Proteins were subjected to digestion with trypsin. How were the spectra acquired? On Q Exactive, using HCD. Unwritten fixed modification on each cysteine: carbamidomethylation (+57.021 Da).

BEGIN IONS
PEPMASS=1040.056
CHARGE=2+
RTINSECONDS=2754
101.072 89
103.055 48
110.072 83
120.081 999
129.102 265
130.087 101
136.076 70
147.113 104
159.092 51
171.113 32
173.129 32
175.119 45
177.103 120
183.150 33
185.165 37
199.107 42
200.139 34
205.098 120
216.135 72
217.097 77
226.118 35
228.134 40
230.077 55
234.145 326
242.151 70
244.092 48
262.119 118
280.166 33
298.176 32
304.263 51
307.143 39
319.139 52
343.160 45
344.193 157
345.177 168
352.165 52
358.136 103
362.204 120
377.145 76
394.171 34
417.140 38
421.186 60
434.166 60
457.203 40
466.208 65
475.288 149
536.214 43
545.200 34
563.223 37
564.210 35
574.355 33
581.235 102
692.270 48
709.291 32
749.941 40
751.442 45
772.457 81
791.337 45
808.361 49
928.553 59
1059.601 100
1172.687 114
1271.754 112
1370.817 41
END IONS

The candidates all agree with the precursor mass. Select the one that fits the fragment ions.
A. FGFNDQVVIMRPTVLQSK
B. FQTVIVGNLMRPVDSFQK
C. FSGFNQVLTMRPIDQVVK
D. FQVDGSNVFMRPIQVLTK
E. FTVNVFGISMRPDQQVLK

Answer A: FGFNDQVVIMRPTVLQSK.

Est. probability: 0.99
Interpreted peaks: 101.072 = imm Q; 120.081 = imm F; 129.102 = y(1)-H2O; 130.087 = y(1)-NH3; 147.113 = y(1); 171.113 = int. PT-CO; 177.103 = a(2); 199.107 = int. PT; 200.139 = int. QV-CO; 205.098 = b(2); 216.135 = y(2)-H2O; 228.134 = int. QV; 230.077 = int. ND; 234.145 = y(2); 242.151 = int. LQ; 244.092 = int. DQ; 262.119 = int. FN; 280.166 = int. PTV-H2O; 298.176 = int. PTV; 319.139 = int. GFN; 343.160 = int. DQV; 344.193 = y(3)-H2O; 345.177 = y(3)-NH3; 352.165 = b(3); 358.136 = int. NDQ; 362.204 = y(3); 377.145 = int. FND; 434.166 = int. GFND; 457.203 = int. NDQV; 466.208 = b(4); 475.288 = y(4); 563.223 = b(5)-H2O; 564.210 = b(5)-NH3; 574.355 = y(5); 581.235 = b(5); 692.270 = b(6)-NH3; 709.291 = b(6); 749.941 = y(13)^2+; 772.457 = y(7); 791.337 = b(7)-NH3; 808.361 = b(7); 928.553 = y(8); 1059.601 = y(9); 1172.687 = y(10); 1271.754 = y(11); 1370.817 = y(12)